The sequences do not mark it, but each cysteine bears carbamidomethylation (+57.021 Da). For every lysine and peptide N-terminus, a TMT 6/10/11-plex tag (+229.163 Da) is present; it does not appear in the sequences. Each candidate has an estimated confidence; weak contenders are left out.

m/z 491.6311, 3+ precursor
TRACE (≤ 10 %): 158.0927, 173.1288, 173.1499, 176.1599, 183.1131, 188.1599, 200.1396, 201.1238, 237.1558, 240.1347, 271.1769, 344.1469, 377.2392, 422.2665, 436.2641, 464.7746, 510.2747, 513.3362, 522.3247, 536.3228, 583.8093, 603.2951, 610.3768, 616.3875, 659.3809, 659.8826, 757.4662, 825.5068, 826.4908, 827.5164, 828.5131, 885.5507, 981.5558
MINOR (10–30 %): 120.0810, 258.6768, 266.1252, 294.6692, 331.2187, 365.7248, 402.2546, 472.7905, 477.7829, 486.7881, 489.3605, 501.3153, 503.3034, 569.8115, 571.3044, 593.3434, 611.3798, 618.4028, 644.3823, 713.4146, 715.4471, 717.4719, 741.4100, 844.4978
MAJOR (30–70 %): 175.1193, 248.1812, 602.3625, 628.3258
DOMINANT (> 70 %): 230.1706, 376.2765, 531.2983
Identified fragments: 158.0927 is y1-NH3; 175.1193 is y1; 230.1706 is cleaved tag; 237.1558 is b2(2+); 271.1769 is y2-NH3; 294.6692 is b3(2+); 436.2641 is b6(2+); 477.7829 is b7-H2O(2+); 486.7881 is b7(2+); 501.3153 is y4; 536.3228 is b8(2+); 571.3044 is b3-NH3; 593.3434 is b9(2+); 602.3625 is y5; 628.3258 is b4-NH3; 715.4471 is y6; 741.4100 is b5-NH3; 885.5507 is y8
ID: SRDGLLTVNLR, probability 0.99
PTMs: only the fixed ones; Molecular formula: C60[13C]4H114N19[15N]O19; Precursor error: +2.8 ppm; Backbone bonds with an ion: 8 of 10; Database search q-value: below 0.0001; Source protein: Pleckstrin homology domain-containing family B member 1 (Plekhb1, Q9QYE9); Residues: 91-101; Protein's organism: Mus musculus; Stretches of unproven order: S1-R2, G4-L5

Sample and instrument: The biological source of the sample is Mus musculus. The sample: material: spinal cord, Triton X-100 insoluble fraction; extract: 0.5% Triton X-100 insoluble fraction. Protease: trypsin. Data were collected on Orbitrap Fusion Lumos.